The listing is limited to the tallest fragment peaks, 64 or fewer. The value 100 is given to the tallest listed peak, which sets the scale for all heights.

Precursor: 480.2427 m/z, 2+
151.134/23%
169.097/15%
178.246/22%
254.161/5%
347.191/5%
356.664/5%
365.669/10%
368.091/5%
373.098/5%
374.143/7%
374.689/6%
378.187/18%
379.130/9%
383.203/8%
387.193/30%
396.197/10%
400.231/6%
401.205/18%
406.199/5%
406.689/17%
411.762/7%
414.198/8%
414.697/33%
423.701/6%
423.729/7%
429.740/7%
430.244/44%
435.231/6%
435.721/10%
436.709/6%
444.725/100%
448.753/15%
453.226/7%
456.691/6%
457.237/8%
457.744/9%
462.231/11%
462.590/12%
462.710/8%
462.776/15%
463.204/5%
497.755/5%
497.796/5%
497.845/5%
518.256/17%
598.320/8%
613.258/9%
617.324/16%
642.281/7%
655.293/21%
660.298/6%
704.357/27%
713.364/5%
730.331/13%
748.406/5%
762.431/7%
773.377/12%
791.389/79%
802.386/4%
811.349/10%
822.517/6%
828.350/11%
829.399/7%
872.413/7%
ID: APSSVRDDL
P(correct): 99%
Could also be: none
Mods: none
Molecular formula: C39H66N12O16
Mass error: -1.2 ppm
Explained intensity: 48%
Bonds covered: 7 of 8
Protein match: Zinc finger and SCAN domain-containing protein 5A (ZSCAN5A, Q9BUG6)
Residues: 150-158
Taxon: Homo sapiens
Residues whose order the peaks leave open: R6-D7
Annotation:
169.097: b2
387.193: y7-H2O²⁺
396.197: y7²⁺
414.697: b8²⁺
430.244: int(SSVR)
435.721: y8-H2O²⁺
444.725: y8²⁺
518.256: y4
617.324: y5
704.357: y6
713.364: b7
773.377: y7-H2O
791.389: y7
811.349: b8-NH3

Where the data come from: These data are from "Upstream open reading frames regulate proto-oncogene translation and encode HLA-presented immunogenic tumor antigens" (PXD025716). The origin of the sample is Homo sapiens. Sample details: material: CD34-enriched hematopoietic progenitor cells from mobilized blood; clinical group: benign (no hematological malignancy); extract: HLA class I peptides (W6/32 immunoaffinity); method: nano-LC-MS/MS, Orbitrap Fusion Lumos, CID, positive. The analysis was done without digesting the sample with a protease. Note that fragmentation was by CID.